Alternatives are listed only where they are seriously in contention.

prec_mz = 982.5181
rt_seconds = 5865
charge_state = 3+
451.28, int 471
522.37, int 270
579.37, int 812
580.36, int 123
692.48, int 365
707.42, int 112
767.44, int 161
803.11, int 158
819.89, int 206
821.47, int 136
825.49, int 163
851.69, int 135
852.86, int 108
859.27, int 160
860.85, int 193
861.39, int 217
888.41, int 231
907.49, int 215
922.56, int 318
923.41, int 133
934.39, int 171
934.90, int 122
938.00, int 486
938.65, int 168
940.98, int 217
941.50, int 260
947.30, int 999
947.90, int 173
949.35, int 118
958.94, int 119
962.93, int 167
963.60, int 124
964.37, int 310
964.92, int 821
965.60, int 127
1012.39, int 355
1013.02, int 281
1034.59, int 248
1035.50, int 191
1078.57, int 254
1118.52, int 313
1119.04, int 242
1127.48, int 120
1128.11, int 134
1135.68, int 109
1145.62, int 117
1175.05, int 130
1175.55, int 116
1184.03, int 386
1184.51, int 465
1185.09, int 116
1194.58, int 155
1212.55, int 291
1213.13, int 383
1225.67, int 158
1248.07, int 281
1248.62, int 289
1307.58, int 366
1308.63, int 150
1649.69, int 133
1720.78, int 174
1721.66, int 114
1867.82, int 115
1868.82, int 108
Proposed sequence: [+304.2071]-SWESIDGDLDGGLAFGVTELGAK[+304.2071]
Confidence: 99%
Modifications: a TMTpro tag on the N-terminus and a TMTpro tag on K23
Formula: C119[13C]14H207N27[15N]4O43
Monoisotopic mass: 2944.5315 Da
Explained intensity: 48%
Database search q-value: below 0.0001
Fragment ions: [(451.28, "y1"), (522.37, "y2"), (579.37, "y3"), (580.36, "y3 M+1"), (692.48, "y4"), (707.42, "b3"), (819.89, "y14++"), (821.47, "y5"), (825.49, "b13++"), (861.39, "b14++"), (907.49, "b5"), (922.56, "y6"), (923.41, "y6 M+1"), (934.90, "b15++"), (962.93, "b16++ or y17++"), (1012.39, "b17++"), (1078.57, "y8"), (1118.52, "b19-H2O++"), (1127.48, "b19++"), (1175.05, "b20-H2O++"), (1184.03, "b20++"), (1194.58, "b8"), (1212.55, "b21++"), (1225.67, "y9"), (1248.07, "b22++"), (1307.58, "b9"), (1308.63, "b9 M+1"), (1649.69, "b13"), (1720.78, "b14"), (1721.66, "b14 M+1"), (1867.82, "b15"), (1868.82, "b15 M+1")]

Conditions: The sample is from Streptomyces formicae. Sample conditions: material: whole-cell biomass; medium: SFM agar; time: 5 days growth. Proteins were cut into peptides with trypsin. The instrument in this experiment was Orbitrap Eclipse; ions were fragmented by CID. MS2 resolution: low (0.5 m/z tolerance).